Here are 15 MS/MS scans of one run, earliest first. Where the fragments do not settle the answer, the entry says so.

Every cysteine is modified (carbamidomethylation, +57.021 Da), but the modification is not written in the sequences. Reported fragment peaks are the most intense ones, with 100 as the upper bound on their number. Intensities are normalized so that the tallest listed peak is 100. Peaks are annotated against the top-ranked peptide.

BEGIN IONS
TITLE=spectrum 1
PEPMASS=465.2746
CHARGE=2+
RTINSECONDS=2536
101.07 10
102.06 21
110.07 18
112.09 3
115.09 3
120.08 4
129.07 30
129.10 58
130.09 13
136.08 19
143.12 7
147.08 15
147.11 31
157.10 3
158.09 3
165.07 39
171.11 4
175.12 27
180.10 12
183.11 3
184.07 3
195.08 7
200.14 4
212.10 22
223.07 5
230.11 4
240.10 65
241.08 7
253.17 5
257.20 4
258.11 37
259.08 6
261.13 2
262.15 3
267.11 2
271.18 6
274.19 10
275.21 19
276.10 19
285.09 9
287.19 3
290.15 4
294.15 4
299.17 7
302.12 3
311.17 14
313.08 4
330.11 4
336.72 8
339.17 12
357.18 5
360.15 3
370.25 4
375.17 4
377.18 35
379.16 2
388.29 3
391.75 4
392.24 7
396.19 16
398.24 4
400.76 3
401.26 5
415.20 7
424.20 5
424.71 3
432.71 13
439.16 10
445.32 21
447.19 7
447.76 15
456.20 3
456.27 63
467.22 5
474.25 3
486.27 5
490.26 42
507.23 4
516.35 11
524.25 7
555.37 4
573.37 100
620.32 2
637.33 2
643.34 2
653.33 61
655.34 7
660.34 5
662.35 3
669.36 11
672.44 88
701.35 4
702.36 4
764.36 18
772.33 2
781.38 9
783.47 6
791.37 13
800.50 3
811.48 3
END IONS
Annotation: y1 at 147.11, y2 at 275.21, y3 at 388.29, y5 at 573.37, y5(2+) at 287.19, y6 at 672.44, y6(2+) at 336.72, y7 at 800.50, y7(2+) at 400.76, b2 at 258.11, b3 at 357.18, b6 at 655.34, y1-H2O at 129.10, y1-NH3 at 130.09, y2-H2O at 257.20, y7-NH3 at 783.47, y7-NH3(2+) at 392.24, b2-H2O at 240.10, b3-H2O at 339.17, b5-H2O at 524.25, b6-H2O at 637.33, a1 at 102.06, a2 at 230.11, prec-H2O(2+) at 456.27, QVA internal at 299.17, immonium Q at 101.07
Leading candidate: EQVANLKK
Posterior probability: 80%
Alternatives: -
Likely also present: M[Oxidation]QYLSDR (2+), giving y1 at 175.12, b2 at 276.10, y2 at 290.15, y3 at 377.18, b3 at 439.16, y4 at 490.26, y5 at 653.33, y6 at 781.38

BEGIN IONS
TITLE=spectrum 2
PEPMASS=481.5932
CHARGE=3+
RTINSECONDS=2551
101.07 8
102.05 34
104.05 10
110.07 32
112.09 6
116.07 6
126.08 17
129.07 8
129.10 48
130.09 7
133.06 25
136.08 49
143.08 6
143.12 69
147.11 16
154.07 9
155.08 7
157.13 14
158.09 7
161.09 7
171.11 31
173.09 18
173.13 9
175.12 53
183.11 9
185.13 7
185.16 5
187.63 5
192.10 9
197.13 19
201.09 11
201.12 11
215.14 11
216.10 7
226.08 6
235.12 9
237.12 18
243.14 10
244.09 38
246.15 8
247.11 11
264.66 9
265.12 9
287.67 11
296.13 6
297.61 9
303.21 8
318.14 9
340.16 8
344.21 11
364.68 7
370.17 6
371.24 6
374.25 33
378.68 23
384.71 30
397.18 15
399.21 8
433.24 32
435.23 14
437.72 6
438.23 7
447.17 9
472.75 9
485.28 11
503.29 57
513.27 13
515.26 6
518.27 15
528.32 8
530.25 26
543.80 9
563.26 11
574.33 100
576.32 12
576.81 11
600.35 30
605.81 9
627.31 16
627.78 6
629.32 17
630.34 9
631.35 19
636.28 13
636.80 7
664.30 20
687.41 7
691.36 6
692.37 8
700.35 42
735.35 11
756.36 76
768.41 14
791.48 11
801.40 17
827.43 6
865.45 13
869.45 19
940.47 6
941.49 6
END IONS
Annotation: no ion series assigned
Leading candidate: unknown

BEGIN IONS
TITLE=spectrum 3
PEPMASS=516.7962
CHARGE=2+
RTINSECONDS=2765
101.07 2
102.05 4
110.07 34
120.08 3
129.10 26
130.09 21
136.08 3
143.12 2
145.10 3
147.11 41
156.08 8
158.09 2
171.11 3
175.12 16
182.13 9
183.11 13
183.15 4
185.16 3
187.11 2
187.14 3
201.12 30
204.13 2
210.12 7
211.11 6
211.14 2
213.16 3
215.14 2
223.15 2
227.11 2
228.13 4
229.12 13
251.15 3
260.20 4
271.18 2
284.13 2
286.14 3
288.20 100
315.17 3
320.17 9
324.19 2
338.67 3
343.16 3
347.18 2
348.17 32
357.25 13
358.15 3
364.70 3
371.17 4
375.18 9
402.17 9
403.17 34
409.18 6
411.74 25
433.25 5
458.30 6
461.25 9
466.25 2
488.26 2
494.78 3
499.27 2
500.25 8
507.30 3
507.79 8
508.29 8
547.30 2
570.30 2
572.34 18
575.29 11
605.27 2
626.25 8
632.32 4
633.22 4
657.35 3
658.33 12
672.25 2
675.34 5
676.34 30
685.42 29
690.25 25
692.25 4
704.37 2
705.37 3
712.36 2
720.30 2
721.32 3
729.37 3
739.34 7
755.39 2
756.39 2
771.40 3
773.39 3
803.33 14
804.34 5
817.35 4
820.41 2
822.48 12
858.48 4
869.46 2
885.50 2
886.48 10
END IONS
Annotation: no ion series assigned
Leading candidate: no peptide assigned

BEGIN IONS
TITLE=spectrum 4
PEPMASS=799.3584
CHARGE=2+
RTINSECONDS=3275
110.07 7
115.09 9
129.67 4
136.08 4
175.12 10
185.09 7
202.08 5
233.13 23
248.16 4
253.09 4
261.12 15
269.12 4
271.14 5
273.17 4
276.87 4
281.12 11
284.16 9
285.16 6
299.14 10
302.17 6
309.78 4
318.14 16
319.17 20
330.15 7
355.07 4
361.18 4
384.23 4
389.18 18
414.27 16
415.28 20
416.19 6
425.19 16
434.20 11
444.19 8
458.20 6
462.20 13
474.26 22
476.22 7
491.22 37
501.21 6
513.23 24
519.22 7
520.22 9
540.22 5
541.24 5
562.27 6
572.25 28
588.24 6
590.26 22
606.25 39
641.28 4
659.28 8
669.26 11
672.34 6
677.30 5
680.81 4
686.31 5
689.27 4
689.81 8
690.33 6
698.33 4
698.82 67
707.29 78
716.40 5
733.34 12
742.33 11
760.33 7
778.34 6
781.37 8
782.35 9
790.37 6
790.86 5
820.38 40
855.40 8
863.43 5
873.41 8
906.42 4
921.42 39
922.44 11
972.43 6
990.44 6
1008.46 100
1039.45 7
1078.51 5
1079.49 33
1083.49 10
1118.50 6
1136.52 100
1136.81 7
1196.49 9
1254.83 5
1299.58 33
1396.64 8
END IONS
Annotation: no ion series assigned
Leading candidate: no reliable match

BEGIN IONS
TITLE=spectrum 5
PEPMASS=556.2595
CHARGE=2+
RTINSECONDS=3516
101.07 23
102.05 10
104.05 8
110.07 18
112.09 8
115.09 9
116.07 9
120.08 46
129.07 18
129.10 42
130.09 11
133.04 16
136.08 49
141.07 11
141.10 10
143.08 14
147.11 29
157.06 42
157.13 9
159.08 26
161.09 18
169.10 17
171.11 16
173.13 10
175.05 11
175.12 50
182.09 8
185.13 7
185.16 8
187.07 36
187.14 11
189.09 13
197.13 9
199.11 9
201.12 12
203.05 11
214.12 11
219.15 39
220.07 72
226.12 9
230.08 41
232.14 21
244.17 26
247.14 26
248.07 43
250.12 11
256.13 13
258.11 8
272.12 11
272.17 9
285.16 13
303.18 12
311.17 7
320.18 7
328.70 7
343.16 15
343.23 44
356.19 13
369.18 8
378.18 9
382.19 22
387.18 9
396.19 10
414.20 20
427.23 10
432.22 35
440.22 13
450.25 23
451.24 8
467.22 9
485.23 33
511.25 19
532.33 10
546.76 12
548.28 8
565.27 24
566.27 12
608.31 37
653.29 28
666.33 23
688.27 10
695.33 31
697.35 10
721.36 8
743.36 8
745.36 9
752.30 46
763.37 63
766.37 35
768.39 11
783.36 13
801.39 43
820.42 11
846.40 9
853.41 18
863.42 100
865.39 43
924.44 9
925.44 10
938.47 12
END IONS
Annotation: y1 at 175.12, y2 at 232.14, y3 at 303.18, b3 at 285.16, y7-CH4SO at 763.37, immonium E at 102.05, immonium M at 104.05, immonium R-NH3 at 112.09, immonium F at 120.08
Leading candidate: INGFTM[Oxidation]EAGR
Posterior probability: 30%
Alternatives: AAAAADYTNDK with an M+1 precursor (confidence 5%)

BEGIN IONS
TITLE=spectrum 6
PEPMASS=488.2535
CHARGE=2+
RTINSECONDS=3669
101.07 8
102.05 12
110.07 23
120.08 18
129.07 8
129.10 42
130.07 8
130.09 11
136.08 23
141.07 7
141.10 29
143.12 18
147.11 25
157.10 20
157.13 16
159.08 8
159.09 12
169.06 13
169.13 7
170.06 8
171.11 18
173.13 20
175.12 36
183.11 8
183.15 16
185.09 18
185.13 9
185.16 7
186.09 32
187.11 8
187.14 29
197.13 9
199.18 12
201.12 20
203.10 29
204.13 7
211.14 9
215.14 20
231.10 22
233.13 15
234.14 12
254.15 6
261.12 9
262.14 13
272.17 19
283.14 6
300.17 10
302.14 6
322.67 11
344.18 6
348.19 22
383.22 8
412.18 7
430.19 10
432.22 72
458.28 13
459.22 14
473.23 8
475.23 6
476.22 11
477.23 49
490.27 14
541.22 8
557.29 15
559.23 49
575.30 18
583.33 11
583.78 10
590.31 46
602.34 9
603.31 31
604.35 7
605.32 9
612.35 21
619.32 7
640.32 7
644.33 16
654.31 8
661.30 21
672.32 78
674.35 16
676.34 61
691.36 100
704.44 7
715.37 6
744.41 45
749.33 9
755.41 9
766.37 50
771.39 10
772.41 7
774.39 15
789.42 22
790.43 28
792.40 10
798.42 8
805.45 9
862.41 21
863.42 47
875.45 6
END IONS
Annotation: y1 at 147.11, y2 at 204.13, y6 at 590.31, b2 at 201.12, b5 at 473.23, y1-H2O at 129.10, y1-NH3 at 130.09, y2-NH3 at 187.11, b2-H2O at 183.11, a2 at 173.13, immonium Q at 101.07, immonium E at 102.05
Leading candidate: LSGQSLEGGK
Posterior probability: 85%
Alternatives: GQLGEFAPR with an M+1 precursor (confidence 5%)

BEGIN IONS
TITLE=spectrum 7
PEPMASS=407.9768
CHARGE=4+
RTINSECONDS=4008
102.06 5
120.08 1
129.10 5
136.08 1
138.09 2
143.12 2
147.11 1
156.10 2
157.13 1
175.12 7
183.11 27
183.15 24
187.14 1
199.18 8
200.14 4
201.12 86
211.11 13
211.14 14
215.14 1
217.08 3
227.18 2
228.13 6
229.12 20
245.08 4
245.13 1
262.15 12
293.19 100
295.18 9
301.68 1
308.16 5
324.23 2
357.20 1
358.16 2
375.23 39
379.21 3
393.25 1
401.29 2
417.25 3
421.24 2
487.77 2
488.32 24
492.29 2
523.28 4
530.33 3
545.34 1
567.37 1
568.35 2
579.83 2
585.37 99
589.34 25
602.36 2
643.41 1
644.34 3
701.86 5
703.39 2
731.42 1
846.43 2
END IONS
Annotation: no ion series assigned
Leading candidate: unidentified

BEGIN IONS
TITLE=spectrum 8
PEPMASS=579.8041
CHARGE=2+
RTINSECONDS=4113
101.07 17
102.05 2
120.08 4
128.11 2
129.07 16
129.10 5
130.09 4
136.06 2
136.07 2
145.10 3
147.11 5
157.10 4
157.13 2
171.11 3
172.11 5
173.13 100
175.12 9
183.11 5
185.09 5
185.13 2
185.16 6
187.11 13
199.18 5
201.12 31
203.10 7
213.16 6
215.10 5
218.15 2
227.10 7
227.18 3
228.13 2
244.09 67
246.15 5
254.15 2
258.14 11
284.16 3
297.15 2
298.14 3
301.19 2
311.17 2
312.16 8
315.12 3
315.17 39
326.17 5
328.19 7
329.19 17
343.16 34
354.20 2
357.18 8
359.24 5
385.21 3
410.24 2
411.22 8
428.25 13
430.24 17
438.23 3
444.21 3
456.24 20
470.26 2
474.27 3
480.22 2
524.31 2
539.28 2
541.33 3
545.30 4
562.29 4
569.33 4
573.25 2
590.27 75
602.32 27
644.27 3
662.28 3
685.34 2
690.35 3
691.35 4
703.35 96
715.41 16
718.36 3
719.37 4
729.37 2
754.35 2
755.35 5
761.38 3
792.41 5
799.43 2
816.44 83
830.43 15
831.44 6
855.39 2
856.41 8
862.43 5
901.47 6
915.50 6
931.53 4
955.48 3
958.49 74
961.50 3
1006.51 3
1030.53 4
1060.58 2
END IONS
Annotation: y3 at 329.19, y4 at 430.24, y5 at 590.27, y6 at 703.35, y7 at 816.44, y8 at 915.50, y9 at 1030.53, b2 at 129.07, b3 at 244.09, b4 at 343.16, b5 at 456.24, b6 at 569.33, y5-NH3 at 573.25, y6-H2O at 685.34, b5-H2O at 438.23, a2 at 101.07, a4 at 315.17, a5 at 428.25, a6 at 541.33, VL-CO internal at 185.16, DV-CO internal at 187.11, LI-CO internal at 199.18, VL internal at 213.16, DV internal at 215.10, LI internal at 227.18, DVL internal at 328.19
Leading candidate: GADVLICTPGR
Posterior probability: 90%
Alternatives: -
Likely also present: TVGADLGADAIR (2+), giving b2 at 201.12, b3 at 258.14, y3 at 359.24, b5 at 444.21, y4 at 474.27, y5 at 545.30, y6 at 602.32, y7 at 715.41, y8 at 830.43, y9 at 901.47, y10 at 958.49

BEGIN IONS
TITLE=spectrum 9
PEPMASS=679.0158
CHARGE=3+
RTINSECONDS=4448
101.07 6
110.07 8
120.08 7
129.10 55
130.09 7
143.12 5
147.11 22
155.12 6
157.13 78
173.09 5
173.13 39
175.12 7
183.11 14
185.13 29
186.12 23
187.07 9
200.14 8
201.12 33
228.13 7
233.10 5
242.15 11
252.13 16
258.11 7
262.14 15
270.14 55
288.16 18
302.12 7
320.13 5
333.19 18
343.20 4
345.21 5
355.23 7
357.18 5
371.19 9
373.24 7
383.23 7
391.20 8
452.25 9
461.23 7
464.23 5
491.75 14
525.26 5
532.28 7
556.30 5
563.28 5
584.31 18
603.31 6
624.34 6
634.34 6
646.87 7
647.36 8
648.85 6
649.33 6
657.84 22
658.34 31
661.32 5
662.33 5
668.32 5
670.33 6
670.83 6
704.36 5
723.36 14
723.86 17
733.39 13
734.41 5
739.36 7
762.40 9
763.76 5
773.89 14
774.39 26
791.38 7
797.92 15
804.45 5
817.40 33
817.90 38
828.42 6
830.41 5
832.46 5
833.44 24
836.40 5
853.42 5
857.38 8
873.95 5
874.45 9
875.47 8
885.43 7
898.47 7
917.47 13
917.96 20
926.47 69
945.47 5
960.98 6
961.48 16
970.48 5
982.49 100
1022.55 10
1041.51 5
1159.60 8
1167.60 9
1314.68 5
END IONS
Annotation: no ion series assigned
Leading candidate: unknown

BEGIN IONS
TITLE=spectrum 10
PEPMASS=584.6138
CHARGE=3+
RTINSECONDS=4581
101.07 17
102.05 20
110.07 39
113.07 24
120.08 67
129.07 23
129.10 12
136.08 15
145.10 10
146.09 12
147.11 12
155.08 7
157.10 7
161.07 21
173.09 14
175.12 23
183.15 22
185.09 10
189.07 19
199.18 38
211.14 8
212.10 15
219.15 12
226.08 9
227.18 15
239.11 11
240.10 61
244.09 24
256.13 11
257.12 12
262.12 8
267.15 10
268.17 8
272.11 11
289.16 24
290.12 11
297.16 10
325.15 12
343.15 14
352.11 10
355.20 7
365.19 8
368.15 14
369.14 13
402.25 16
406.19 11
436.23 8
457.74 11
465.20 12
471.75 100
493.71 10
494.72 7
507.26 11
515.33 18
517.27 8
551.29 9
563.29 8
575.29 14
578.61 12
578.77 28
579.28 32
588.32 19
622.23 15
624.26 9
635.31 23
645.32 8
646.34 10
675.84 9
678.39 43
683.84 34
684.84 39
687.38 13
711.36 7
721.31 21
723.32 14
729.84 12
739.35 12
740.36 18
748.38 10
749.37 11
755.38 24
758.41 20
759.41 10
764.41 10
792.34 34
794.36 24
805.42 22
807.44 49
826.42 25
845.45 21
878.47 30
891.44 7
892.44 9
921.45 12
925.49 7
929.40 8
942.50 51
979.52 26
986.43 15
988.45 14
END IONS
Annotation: no ion series assigned
Leading candidate: no confident match
Seems to contain ions of: GMTAEYLLNR (2+), giving y1 at 175.12, b2 at 189.07, y2 at 289.16, b3 at 290.12, y3 at 402.25, y4 at 515.33, y5 at 678.39, y6 at 807.44, y7 at 878.47, y8 at 979.52

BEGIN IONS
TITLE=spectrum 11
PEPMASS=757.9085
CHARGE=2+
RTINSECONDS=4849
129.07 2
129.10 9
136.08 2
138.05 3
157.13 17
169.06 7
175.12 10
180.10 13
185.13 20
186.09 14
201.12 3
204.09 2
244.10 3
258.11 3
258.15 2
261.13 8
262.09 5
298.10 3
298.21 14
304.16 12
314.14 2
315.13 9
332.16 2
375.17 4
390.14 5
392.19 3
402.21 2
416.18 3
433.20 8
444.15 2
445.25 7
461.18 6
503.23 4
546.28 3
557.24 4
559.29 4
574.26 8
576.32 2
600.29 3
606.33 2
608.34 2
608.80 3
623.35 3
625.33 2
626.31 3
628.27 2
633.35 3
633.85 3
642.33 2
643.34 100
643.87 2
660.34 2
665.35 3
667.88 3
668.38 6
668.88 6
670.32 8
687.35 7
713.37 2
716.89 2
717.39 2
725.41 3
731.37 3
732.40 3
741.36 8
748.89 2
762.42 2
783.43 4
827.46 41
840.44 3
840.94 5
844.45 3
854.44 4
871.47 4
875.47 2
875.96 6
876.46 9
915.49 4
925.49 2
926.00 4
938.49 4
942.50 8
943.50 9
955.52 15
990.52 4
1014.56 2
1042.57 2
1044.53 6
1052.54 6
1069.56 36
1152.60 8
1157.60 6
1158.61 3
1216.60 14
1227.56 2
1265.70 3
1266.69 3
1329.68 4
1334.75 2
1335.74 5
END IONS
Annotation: no ion series assigned
Leading candidate: unassigned
Seems to contain ions of: AIIM[Oxidation]NQALPIEER (2+), giving y1 at 175.12, b2 at 185.13, b3 at 298.21, y2 at 304.16, y3 at 433.20, b4 at 445.25, b5 at 559.29, y5 at 643.34, b6 at 687.35, y7 at 827.46, b8 at 871.47, y8 at 955.52, y9 at 1069.56, y10 at 1216.60, y11 at 1329.68

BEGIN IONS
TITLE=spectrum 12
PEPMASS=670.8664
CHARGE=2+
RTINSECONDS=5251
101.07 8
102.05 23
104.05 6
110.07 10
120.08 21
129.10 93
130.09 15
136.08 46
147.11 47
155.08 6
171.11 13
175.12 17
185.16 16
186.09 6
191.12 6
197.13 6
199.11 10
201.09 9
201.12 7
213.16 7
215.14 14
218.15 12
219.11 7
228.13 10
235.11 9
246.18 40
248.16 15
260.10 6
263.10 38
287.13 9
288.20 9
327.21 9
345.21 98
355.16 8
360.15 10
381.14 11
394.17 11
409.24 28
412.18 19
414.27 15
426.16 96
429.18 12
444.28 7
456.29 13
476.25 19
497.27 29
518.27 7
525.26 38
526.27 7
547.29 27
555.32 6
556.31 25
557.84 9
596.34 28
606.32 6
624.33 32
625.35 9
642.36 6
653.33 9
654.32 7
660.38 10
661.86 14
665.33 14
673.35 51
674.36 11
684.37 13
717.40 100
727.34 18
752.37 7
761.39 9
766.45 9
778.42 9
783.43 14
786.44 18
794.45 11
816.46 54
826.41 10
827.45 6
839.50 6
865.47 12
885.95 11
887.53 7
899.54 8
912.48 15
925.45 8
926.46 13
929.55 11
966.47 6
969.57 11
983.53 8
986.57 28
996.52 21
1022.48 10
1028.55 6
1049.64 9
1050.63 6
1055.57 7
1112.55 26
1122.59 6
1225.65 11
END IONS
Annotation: no ion series assigned
Leading candidate: not identified

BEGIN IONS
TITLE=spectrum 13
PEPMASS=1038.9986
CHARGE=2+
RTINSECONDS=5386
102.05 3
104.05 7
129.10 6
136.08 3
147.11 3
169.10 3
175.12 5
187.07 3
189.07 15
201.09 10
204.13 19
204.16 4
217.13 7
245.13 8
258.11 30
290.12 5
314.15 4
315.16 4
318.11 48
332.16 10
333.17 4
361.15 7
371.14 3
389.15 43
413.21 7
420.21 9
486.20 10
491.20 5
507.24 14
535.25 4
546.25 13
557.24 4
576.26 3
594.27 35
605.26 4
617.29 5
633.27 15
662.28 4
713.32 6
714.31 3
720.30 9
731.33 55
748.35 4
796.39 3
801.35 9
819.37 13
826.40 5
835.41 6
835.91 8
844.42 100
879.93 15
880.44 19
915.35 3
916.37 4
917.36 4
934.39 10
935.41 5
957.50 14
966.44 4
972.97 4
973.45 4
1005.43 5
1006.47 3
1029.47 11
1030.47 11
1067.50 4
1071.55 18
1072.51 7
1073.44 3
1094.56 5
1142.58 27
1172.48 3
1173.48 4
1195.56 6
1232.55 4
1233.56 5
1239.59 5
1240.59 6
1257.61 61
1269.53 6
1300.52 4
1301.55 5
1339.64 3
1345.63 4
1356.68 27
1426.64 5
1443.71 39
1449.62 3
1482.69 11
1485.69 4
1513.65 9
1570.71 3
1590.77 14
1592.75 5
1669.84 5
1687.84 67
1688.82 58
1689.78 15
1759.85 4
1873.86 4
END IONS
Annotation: no ion series assigned
Leading candidate: unknown
Seems to contain ions of: MGEAPFSVDANLLHSSSEGK (2+), giving y1 at 147.11, b2 at 189.07, y2 at 204.13, b3 at 318.11, b4 at 389.15, y4 at 420.21, b5 at 486.20, y5 at 507.24, y6 at 594.27, b6 at 633.27, b7 at 720.30, y7 at 731.33, b8 at 819.37, y8 at 844.42, b9 at 934.39, y9 at 957.50, b10 at 1005.43, y10 at 1071.55, y11 at 1142.58, y12 at 1257.61, y13 at 1356.68, y14 at 1443.71, y15 at 1590.77

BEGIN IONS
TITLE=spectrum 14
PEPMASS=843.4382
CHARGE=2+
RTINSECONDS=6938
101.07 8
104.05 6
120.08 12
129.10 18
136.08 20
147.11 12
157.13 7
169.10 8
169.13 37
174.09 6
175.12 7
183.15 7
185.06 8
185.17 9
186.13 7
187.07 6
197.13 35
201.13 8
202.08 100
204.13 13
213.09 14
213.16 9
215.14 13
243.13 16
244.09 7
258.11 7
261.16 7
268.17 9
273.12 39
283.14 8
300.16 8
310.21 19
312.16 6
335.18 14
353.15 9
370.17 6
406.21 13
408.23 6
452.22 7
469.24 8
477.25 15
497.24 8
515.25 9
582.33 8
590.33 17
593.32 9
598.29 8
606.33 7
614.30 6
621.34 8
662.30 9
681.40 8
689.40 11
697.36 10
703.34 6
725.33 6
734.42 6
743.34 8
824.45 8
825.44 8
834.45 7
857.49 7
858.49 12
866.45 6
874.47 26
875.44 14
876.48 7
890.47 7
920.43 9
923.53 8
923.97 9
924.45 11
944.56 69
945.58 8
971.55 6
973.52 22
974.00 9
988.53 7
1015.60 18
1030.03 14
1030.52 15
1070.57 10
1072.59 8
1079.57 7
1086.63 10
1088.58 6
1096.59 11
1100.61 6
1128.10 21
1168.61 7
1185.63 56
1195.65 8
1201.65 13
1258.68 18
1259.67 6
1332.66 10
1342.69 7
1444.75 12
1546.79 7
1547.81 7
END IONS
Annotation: y1 at 147.11, y2 at 204.13, y3 at 261.16, y4 at 408.23, y6 at 621.34, y7 at 734.42, y9 at 944.56, y10 at 1015.60, y11 at 1086.63, b2 at 243.13, b3 at 300.16, y1-H2O at 129.10, y2-H2O at 186.13, a2 at 215.14, prec-H2O(2+) at 834.45, immonium F at 120.08
Leading candidate: LEGEGNAAPLLNVFGGK
Posterior probability: 90%
Alternatives: -
Likely also present: SNAPVLVDGKDVM[Oxidation]PDVNAVLAAMGK (3+), giving b2 at 202.08, b3 at 273.12, y3 at 335.18, b4 at 370.17, y4 at 406.21, b5 at 469.24, y5 at 477.25, b6 at 582.33, y6 at 590.33, b7 at 681.40, y7 at 689.40, y11 at 1088.58, y12 at 1185.63

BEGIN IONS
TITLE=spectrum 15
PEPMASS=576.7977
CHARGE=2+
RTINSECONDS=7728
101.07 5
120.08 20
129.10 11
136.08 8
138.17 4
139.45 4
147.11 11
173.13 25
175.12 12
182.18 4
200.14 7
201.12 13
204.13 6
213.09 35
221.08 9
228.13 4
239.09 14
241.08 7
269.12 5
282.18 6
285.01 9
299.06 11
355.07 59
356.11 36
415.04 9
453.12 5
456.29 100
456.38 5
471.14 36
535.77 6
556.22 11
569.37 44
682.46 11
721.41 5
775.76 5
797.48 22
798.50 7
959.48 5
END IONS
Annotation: no ion series assigned
Leading candidate: no peptide assigned

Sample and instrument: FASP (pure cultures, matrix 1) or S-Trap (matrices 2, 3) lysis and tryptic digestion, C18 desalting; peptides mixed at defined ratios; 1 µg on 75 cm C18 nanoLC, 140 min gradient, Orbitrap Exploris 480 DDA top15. Enzyme: trypsin. The fragmentation method was HCD, and the measurements were made on Orbitrap Exploris 480.